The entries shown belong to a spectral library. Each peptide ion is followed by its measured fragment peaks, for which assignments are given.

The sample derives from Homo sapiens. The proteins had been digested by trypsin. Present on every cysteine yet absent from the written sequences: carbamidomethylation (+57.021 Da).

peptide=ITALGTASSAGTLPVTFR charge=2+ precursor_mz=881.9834
104.931 6
286.174 21 b3
314.211 24
322.184 17 y2
333.183 13
345.912 10
346.277 6
357.247 24
366.178 11
400.262 25
422.900 10
423.233 18 y3
424.290 5
436.638 8
490.200 14
497.260 15
517.654 19
518.281 13
527.309 22
529.331 15 a6
532.165 12
533.133 7
539.192 23
548.283 7
555.690 20
557.332 20 b6
578.239 5
579.548 14
584.309 13
610.356 100 b7-H2O
610.383 23
612.366 17
619.356 45 y5
619.629 5
620.374 19
621.362 20
628.362 24 b7
638.348 26
643.600 14
649.643 32
654.742 15
656.688 22
666.733 28
676.736 6
683.366 29
698.386 20
700.938 13
702.583 19
710.743 18
714.425 25 y6-H2O
715.386 21 b8
725.735 14
732.440 25 y6
739.911 26
740.744 15
741.679 12
748.633 8
752.609 26
774.926 15 y16^2
781.793 19
784.415 11 b9-H2O
787.728 8
804.627 12
804.692 10
833.493 13 y7
855.452 52 b10-H2O
866.633 10
872.508 10 y8-H2O
872.978 25 precursor-H2O^2
873.089 7
873.462 18 b10
873.521 21
874.417 17
883.966 10
885.949 5
886.219 7
890.509 65 y8
890.533 15
891.500 6
930.485 23 b11
961.550 6 y9
961.608 7
1014.467 11
1031.536 32 b12
1049.574 17
1112.525 14
1127.649 10
1135.604 28 y11
1135.623 19
1144.615 9 b13
1145.657 9
1146.626 12
1206.644 13 y12
1210.787 10
1346.720 5 y14-H2O
1364.726 20 y14
1364.740 8
1364.824 7
1365.711 15
1553.653 6
Confidence in the match: secure, 99%